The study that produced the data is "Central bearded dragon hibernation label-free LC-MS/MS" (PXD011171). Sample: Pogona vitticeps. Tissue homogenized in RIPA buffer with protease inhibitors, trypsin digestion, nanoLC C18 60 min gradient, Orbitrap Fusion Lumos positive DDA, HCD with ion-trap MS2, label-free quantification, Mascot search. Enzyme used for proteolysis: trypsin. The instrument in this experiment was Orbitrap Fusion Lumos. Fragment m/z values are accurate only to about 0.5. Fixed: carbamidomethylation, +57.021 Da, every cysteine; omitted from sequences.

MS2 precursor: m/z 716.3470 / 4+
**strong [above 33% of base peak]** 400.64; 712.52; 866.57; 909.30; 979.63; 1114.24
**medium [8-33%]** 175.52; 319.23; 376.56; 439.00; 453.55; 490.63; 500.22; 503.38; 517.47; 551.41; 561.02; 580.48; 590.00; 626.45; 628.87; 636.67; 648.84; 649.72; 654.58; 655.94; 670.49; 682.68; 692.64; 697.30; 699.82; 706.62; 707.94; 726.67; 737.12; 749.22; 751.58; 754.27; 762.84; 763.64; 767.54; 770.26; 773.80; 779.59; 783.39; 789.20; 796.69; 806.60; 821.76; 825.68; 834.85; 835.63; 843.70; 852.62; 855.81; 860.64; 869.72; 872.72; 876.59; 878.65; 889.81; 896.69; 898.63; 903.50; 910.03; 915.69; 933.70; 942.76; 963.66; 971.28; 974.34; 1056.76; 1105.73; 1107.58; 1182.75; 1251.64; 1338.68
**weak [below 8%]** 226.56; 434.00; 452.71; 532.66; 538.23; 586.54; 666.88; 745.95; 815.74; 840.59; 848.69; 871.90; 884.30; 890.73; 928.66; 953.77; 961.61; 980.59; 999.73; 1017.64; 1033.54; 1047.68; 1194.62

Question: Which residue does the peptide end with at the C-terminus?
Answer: R, arginine.

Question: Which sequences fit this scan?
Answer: HGGMRDLHESGFSLSGSQIDDHVPKR
Chance of being right: 0.99

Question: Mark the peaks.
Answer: 175.52 y1, 376.56 y6++, 400.64 y3, 434.00 y7++, 490.63 y8++, 517.47 b9++, 561.02 b10++, 636.67 y5, 654.58 b6, 699.82 y19+++, 706.62 b13++, 726.67 y13++, 751.58 y6, 754.27 b14-H2O++, 767.54 b7, 770.26 y14++, 806.60 b15++, 843.70 y15++, 848.69 y7-H2O, 866.57 y7, 878.65 b17++, 909.30 y25+++, 915.69 y17++, 942.76 b18++, 961.61 y8-H2O, 979.63 y8, 980.59 y8 iso1, 1033.54 b9, 1047.68 b20-H2O++, 1056.76 b20++, 1114.24 b21++, 1182.75 b22++